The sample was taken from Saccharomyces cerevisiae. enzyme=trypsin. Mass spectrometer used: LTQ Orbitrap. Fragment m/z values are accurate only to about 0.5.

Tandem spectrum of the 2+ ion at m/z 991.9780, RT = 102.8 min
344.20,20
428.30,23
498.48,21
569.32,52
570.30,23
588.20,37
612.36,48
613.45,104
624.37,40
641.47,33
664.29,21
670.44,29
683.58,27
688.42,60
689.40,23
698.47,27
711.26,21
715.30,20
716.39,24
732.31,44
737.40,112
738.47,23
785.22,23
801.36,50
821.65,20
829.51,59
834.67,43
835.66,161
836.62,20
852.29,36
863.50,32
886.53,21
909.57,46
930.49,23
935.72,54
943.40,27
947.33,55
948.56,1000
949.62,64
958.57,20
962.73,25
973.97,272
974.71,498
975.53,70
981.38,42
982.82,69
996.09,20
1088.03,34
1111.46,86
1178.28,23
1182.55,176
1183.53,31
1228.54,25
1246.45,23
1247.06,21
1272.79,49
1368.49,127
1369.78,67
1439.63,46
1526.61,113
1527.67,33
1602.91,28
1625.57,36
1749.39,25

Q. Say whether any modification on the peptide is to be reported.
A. No, nothing to report.

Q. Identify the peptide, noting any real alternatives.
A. IPFVSAWADSGDIGGEFSK (confident, 99%)

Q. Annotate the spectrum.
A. 624.37 is y6; 737.40 is y7; 738.47 is y7 iso1; 801.36 is b7; 852.29 is y8; 1111.46 is y11; 1182.55 is y12; 1183.53 is y12 iso1; 1228.54 is b12-H2O; 1246.45 is b12; 1368.49 is y13; 1439.63 is y14; 1526.61 is y15; 1527.67 is y15 iso1

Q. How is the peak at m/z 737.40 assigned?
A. The ion y7 accounts for m/z 737.40: the last 7 residues (IGGEFSK), charge 1+.

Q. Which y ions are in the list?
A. y6, y7, y8, y11, y12, y13, y14 and y15.

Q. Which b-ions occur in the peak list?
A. b7 and b12.

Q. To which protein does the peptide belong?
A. Probable proline--tRNA ligase, mitochondrial (AIM10, P39965), residues 196 to 214.